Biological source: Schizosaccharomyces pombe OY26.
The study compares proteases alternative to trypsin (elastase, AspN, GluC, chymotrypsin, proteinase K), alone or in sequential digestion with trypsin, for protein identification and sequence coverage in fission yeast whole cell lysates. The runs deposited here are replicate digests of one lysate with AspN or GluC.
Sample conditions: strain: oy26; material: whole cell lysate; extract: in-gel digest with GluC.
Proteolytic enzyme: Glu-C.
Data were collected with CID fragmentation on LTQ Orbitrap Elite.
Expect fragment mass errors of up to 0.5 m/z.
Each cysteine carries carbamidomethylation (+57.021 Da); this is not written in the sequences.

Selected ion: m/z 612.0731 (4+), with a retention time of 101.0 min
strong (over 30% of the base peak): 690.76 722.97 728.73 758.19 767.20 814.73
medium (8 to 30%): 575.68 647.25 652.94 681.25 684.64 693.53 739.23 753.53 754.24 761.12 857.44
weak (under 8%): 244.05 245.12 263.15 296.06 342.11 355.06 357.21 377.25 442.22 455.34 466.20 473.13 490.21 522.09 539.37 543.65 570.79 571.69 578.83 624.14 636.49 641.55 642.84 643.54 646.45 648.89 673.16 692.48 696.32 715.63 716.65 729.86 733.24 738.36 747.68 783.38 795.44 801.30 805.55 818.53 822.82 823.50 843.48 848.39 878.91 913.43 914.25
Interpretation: GWICKIKLSSPDELKSLLNDE
Confidence in the match: 0.99
Modifications: only the fixed ones; Theoretical neutral mass: 2444.2621 Da; Mass error: +0.5 ppm; Bonds covered: 9 of 20; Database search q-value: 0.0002; Protein: Putative glycine cleavage system H protein, mitochondrial (gcv3, Q9HDV9); Species: Schizosaccharomyces pombe; Order not fixed by the main ion series: G1-W2, C4-D12, K15-L17
Fragment matches: [(244.05, "b2"), (263.15, "y2"), (357.21, "b3"), (490.21, "y4"), (652.94, "b17^3"), (690.76, "b18^3"), (693.53, "b12^2"), (728.73, "b19^3"), (758.19, "b13^2"), (767.20, "b20^3"), (814.73, "b14^2"), (818.53, "y7")]